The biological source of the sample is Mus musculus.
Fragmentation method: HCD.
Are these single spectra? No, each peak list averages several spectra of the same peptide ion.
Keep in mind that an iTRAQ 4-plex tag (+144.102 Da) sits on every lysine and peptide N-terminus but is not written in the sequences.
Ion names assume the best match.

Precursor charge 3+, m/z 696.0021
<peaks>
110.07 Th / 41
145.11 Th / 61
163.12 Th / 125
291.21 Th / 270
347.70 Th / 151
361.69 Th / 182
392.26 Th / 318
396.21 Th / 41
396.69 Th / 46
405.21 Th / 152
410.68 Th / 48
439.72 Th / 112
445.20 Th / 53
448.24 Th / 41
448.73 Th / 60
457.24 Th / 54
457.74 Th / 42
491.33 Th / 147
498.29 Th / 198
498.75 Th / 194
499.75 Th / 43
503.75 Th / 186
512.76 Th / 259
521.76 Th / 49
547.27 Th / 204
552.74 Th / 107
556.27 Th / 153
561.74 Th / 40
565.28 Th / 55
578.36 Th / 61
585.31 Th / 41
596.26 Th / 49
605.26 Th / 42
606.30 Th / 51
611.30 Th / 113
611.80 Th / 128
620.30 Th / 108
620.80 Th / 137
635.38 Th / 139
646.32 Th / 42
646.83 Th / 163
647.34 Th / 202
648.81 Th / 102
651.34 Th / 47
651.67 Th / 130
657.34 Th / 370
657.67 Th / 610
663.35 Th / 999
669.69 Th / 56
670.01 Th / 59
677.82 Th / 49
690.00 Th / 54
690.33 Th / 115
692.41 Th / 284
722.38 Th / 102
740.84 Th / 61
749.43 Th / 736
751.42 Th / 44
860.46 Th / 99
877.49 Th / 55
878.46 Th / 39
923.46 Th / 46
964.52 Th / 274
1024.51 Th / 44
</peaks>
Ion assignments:
110.07  immonium H
145.11  tag ion
291.21  y1
361.69  b6-H3PO4++
392.26  y2
405.21  b7-H3PO4++
410.68  b6++
445.20  b7-H2O++
448.73  b8-H3PO4++
491.33  y3
498.29  b4-H3PO4
512.76  b9-H3PO4++
552.74  b9-H2O++
556.27  b10-H3PO4++
561.74  b9++
578.36  y4
585.31  b5-H3PO4
596.26  b4
605.26  b10++
620.30  b11-H3PO4++
620.80  b11-H3PO4++ iso1
635.38  y5
648.81  b12-H3PO4++
663.35  parent-H3PO4+++
690.00  parent-H2O+++
690.33  parent-NH3+++
692.41  y6
722.38  b6-H3PO4
749.43  y7
860.46  y8-NH3
877.49  y8
964.52  y9
1024.51  b9-H3PO4
Best candidate: GRAS[+79.9663]SHSSQSQGGGSVTK 0.80; else GRASS[+79.9663]HSSQSQGGGSVTK 0.20
Positional isomers that this scan does not fully resolve.
Protein: Prelamin-A/C (Lmna, P48678)
Taxon: Mus musculus